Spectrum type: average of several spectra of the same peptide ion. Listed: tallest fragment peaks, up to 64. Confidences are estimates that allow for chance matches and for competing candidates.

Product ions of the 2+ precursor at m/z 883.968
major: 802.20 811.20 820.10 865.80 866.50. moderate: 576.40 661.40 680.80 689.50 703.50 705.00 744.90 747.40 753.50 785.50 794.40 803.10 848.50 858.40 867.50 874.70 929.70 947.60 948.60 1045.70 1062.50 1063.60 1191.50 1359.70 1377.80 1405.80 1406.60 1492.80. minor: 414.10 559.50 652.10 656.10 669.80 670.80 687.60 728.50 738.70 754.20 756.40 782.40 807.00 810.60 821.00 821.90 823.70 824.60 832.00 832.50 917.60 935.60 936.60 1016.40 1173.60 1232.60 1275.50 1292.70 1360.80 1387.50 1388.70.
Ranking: {"FNKGEKKDDETLSKK": 0.99}
Formula: C76H127N21O27
Intensity explained: 43%
Bond coverage: 9 of 14
Source protein: Phosphoglycerate kinase (pgk, P0A799)
Location: 114-128
Residues whose order the peaks leave open: F1-N2, G4-K7, E10-T11
Peak annotations: 689.50 y12++; 703.50 b12++; 753.50 y13++; 811.20 b14++; 820.10 y7; 821.00 y7 isotope; 832.50 b7; 935.60 y8; 947.60 b8; 948.60 b8 isotope; 1045.70 y9-H2O or b9-NH3; 1062.50 b9; 1191.50 b10 or y10; 1275.50 b11-NH3; 1292.70 b11; 1359.70 y12-H2O; 1377.80 y12; 1387.50 b12-H2O; 1388.70 b12-NH3; 1405.80 b12; 1492.80 b13

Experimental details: Species of origin: Escherichia coli. Note that fragmentation was by CID. The fragment scans are low resolution (about ±0.5 m/z).